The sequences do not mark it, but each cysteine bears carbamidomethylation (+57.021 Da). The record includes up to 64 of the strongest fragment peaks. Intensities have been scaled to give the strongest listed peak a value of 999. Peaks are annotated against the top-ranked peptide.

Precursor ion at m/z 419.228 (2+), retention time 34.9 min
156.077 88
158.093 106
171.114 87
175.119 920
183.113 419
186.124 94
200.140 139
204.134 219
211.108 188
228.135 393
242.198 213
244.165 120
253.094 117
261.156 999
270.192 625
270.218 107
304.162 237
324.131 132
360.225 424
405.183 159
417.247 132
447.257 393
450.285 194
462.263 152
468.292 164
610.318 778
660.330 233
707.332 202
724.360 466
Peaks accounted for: 204.134 y2 +GK; 261.156 y3 +G; 360.225 y4 +V; 447.257 y5 +S; 610.318 y6 +Y; 724.360 y7 +N; 228.135 b2 +LN; 186.124 y2-H2O; 707.332 y7-NH3; 211.108 b2-NH3; 200.140 a2
Top hit: LNYSVGGK, probability 99%
PTMs: none | Chemical formula: C37H60N10O12 | Calculated mass: 836.4392 Da | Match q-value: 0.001 | Observed mass: 836.441 Da | Order taken from the database: G7-K8

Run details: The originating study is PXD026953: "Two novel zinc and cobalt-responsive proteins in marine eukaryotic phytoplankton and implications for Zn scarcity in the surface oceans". Sample details: organism: Thalassiosira pseudonana; strain: CCMP1335; material: whole cells; treatment: cobalt added (no zinc); time: log phase; medium: EDTA-buffered trace metal seawater medium. Proteolysis: trypsin. The measurements were made on Q Exactive.